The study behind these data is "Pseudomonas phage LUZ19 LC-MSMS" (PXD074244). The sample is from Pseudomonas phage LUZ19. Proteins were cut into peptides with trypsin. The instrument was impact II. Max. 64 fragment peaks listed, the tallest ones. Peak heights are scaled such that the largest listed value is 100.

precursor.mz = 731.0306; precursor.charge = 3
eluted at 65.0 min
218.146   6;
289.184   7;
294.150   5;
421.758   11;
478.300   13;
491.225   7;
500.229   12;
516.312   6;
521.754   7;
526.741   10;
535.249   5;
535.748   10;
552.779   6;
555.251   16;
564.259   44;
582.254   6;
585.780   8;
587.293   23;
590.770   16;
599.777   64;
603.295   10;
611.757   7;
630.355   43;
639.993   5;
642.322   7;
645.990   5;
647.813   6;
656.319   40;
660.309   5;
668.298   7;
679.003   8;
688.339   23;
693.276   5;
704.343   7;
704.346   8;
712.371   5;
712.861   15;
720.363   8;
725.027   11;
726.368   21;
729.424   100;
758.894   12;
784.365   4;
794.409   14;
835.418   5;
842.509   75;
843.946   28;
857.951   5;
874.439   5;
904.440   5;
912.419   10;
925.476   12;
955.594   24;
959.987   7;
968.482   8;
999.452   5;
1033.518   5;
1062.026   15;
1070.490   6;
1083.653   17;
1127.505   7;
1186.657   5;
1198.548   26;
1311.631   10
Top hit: unknown
Observed mass: 2190.070 Da